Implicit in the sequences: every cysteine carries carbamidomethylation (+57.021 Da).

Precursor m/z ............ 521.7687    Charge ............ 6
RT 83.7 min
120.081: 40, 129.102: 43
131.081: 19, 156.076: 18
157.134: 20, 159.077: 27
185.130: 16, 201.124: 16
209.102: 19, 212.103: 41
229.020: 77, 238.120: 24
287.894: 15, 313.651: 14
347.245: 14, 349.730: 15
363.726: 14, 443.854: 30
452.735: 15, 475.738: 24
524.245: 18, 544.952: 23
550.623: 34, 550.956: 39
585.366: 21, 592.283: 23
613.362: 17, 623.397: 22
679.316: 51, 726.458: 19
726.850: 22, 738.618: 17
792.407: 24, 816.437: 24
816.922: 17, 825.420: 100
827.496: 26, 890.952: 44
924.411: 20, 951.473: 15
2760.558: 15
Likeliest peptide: KKVADALTN(+0.98)AVAHVDDMPNALSALSDLHAH
Assignment confidence: 0.75
Marked peaks: 825.420 (b16²⁺), 679.316 (y6), 890.952 (b17²⁺), 129.102 (b2²⁺), 212.103 (int. PN), 550.956 (b16³⁺ iso1), 550.623 (b16³⁺), 159.077 (int. SA), 827.496 (b8), 475.738 (y9²⁺), 792.407 (y7), 816.437 (b24³⁺), 592.283 (y5), 157.134 (int. AL-CO), 726.458 (b7), 131.081 (int. SA-CO), 209.102 (y2-H2O), 156.076 (y1), 816.922 (b16-NH3²⁺), 613.362 (b6), 185.130 (int. AL), 201.124 (int. LS), 363.726 (b7²⁺)

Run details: Species sampled: Homo sapiens. Sample details: material: frontal cortex; clinical group: Alzheimer's disease. The proteins had been digested by Lys-N. Instrument = Orbitrap Eclipse; fragmentation = HCD.